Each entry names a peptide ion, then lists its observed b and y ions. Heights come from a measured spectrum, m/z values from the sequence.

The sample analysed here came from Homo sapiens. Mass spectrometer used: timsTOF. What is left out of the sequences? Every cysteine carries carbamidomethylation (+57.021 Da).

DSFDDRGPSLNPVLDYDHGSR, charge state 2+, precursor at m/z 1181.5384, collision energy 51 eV
'456.231' '100' <y4>
'465.162' '51' <b4>
'571.258' '52' <y5>
'734.322' '73' <y6>
'736.290' '6' <b6>
'1158.554' '25' <y10>
'1272.597' '25' <y11>
'1385.681' '29' <y12>

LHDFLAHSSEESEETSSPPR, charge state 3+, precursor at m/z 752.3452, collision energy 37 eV
'251.150' '58' <b2>
'366.177' '100' <b3>
'369.224' '71' <y3>
'456.257' '23' <y4>
'504.749' '63' <b9++>
'543.289' '62' <y5>
'569.270' '82' <b10++>
'633.791' '50' <b11++>
'644.336' '52' <y6>
'677.307' '40' <b12++>
'697.367' '62' <b6>
'711.305' '21' <y13++>
'773.379' '60' <y7>
'779.834' '50' <y14++>
'806.350' '43' <b14++>
'815.353' '49' <y15++>
'834.426' '80' <b7>
'871.895' '20' <y16++>
'902.421' '35' <y8>
'945.429' '46' <y17++>
'989.453' '87' <y9>
'1002.943' '62' <y18++>
'1008.490' '31' <b9>
'1118.496' '20' <y10>

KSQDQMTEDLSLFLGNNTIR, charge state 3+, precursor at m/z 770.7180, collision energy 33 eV
'459.220' '63' <b4>
'503.294' '39' <y4>
'532.222' '76' <b9++>
'617.337' '75' <y5>
'632.280' '94' <b11++>
'674.358' '69' <y6>
'688.822' '53' <b12++>
'718.319' '31' <b6>
'746.394' '100' <y13++>
'762.356' '43' <b13++>
'787.442' '43' <y7>
'934.510' '45' <y8>
'1047.595' '57' <y9>
'1063.436' '16' <b9>
'1176.520' '35' <b10>

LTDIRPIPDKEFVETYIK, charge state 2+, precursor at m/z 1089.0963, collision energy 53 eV
'524.308' '45' <y4>
'696.404' '28' <b6>
'752.419' '74' <y6>
'809.488' '78' <b7>
'1021.568' '10' <b9>
'1156.625' '100' <y9>

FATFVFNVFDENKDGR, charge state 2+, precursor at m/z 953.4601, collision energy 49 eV
'219.113' '82' <b2>
'320.160' '87' <b3>
'347.167' '77' <y3>
'467.229' '100' <b4>
'475.262' '59' <y4>
'566.297' '76' <b5>
'589.305' '53' <y5>
'713.366' '66' <b6>
'718.348' '67' <y6>
'833.375' '73' <y7>
'926.477' '51' <b8>
'980.443' '58' <y8>
'1079.512' '29' <y9>
'1193.555' '69' <y10>
'1340.623' '29' <y11>
'1439.691' '30' <y12>

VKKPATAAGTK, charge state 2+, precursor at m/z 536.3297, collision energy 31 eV
'228.171' '36' <b2>
'447.256' '30' <y5>
'619.341' '39' <y7>
'696.440' '21' <b7>
'716.394' '100' <y8>
'844.489' '28' <y9>
'972.584' '24' <y10>